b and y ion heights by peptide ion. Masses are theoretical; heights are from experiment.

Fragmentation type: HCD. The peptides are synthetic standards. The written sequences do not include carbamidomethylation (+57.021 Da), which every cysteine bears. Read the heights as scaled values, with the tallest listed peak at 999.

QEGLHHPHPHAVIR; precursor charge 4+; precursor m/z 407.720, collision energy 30
175.119	183	y1
229.658	21	y4++
288.203	247	y2
298.187	483	y5++
309.515	129	y8+++
346.714	698	y6++
355.202	86	y9+++
387.271	311	y3
400.888	172	y10+++
415.243	140	y7++
428.214	11	b4
457.590	118	y12+++
458.309	817	y4
463.770	258	y8++
500.604	21	y13+++
532.299	86	y9++
565.273	21	b5
595.367	269	y5
600.828	11	y10++
692.420	999	y6
829.479	97	y7
926.532	86	y8

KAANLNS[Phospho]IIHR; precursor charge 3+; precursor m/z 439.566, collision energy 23
156.593	60	y2++
175.119	200	y1
200.139	50	b2
213.135	150	y3++
269.677	150	y4++
271.176	30	b3
312.178	490	y2
353.176	90	y5++
385.219	120	b4
410.197	70	y6++
425.262	999	y3
466.739	50	y7++
498.303	150	b5
523.761	40	y8++
538.346	110	y4
559.279	190	y9++
594.798	290	y10++
612.346	160	b6
705.344	90	y5
779.345	20	b7
819.387	50	y6
1005.513	30	b9

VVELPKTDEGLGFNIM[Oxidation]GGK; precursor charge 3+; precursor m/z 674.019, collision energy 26
199.144	460	b2
261.156	90	y3
328.187	260	b3
391.697	80	y7++
408.191	90	y4
420.208	90	y8++
441.271	110	b4
476.750	60	y9++
521.275	100	y5
534.782	70	b10++
591.324	40	b11++
619.835	40	b12++
635.318	310	y6
741.867	20	y14++
750.391	30	b14++
782.387	230	y7
790.393	609	y15++
806.933	10	b15++
839.408	739	y8
846.935	200	y16++
880.450	180	b16++
882.493	30	b8
911.456	999	y17++
952.492	50	y9
960.990	110	y18++
1009.514	50	y10
1011.536	40	b9
1068.557	340	b10
1181.641	50	b11
1238.663	60	b12
1354.631	30	y13

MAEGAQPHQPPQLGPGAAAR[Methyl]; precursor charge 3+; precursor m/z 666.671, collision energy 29
189.135	60	y1
203.085	500	b2
278.664	410	y6++
307.174	90	y7++
331.209	50	y3
332.127	190	b3
363.716	10	y8++
389.149	50	b4
402.246	20	y4
459.267	130	y5
460.186	80	b5
475.711	50	b9++
476.272	80	y10++
524.237	40	b10++
524.799	699	y11++
556.320	719	y6
572.764	20	b11++
588.245	140	b6
588.828	20	y12++
613.342	919	y7
636.793	140	b12++
657.357	120	y13++
693.335	60	b13++
705.884	559	y14++
721.846	20	b14++
726.426	440	y8
769.913	50	y15++
805.432	80	y16++
822.356	70	b8
833.942	420	y17++
854.484	90	y9
898.464	529	y18++
933.982	360	y19++
950.415	280	b9
951.537	120	y10
1048.590	999	y11
1176.648	60	y12
1272.579	60	b12
1385.663	20	b13
1442.685	20	b14

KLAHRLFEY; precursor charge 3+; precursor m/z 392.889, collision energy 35
182.081	999	y1
225.645	10	b4++
242.186	30	b2
303.695	110	b5++
313.223	20	b3
360.237	90	b6++
432.722	20	y6++
433.772	140	b7++
498.293	80	b8++
606.383	20	b5

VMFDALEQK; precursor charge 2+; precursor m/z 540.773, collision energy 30
147.113	50	y1
231.116	230	b2
275.171	110	y2
378.185	10	b3
404.214	80	y3
425.719	20	y7++
491.239	30	y8++
517.298	60	y4
588.335	230	y5
703.362	270	y6
850.430	999	y7
981.471	240	y8

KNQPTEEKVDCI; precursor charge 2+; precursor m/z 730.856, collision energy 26
243.145	197	b2
292.133	679	y2
371.204	728	b3
407.159	284	y3
468.257	25	b4
478.246	25	b8++
506.228	123	y4
527.780	111	b9++
545.758	99	y9++
569.304	62	b5
585.293	518	b10++
609.787	74	y10++
634.323	210	y5
665.309	481	b11++
666.809	123	y11++
698.347	173	b6
763.365	247	y6
827.389	197	b7
892.408	86	y7
955.484	210	b8
993.456	86	y8
1054.553	247	b9
1090.509	999	y9
1169.580	284	b10
1218.567	74	y10
1332.610	173	y11

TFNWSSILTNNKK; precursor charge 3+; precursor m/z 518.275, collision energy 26
147.113	50	y1
249.123	190	b2
359.216	50	y6++
363.166	30	b3
459.274	20	y8++
502.790	120	y9++
503.294	110	y4
595.830	210	y10++
604.341	170	y5
652.852	999	y11++
717.425	120	y6
726.386	150	y12++
830.509	20	y7
917.541	70	y8
1004.573	150	y9

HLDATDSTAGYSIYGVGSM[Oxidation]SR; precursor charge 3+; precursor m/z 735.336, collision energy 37
175.119	472	y1
251.150	500	b2
262.151	166	y2
366.177	278	b3
409.186	111	y3
437.214	194	b4
456.707	111	b9++
485.217	139	b10++
496.218	139	y4
538.262	111	b5
553.240	860	y5
652.308	194	y6
653.289	500	b6
709.330	999	y7
740.321	250	b7
841.369	333	b8
872.393	833	y8
912.406	444	b9
969.427	888	b10
985.477	194	y9
1072.509	194	y10
1132.491	194	b11
1219.523	194	b12

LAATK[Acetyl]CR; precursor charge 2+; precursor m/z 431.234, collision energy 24
175.119	20	y1
185.128	509	b2
256.166	80	b3
303.655	50	y4++
335.150	80	y2
339.174	240	y5++
357.213	20	b4
374.692	50	y6++
505.255	160	y3
606.303	330	y4
677.340	999	y5
748.377	400	y6

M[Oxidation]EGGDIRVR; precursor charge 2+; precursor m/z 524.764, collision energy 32
175.119	410	y1
272.190	999	y4++
274.187	80	y2
277.085	140	b2
329.703	20	y5++
334.107	30	b3
358.214	20	y6++
386.725	809	y7++
391.128	20	b4
430.288	40	y3
451.246	120	y8++
506.155	200	b5
543.373	430	y4
658.399	30	y5
715.421	40	y6
772.442	180	y7
775.340	50	b7
874.409	60	b8
901.485	30	y8

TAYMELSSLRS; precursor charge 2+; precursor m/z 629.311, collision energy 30
106.050	10	y1
173.092	440	b2
262.151	80	y2
336.155	549	b3
375.235	60	y3
461.737	30	y8++
462.267	230	y4
467.196	50	b4
543.268	60	y9++
549.299	659	y5
596.238	60	b5
662.383	649	y6
709.323	20	b6
791.426	999	y7
922.466	799	y8
1085.530	549	y9
1156.567	40	y10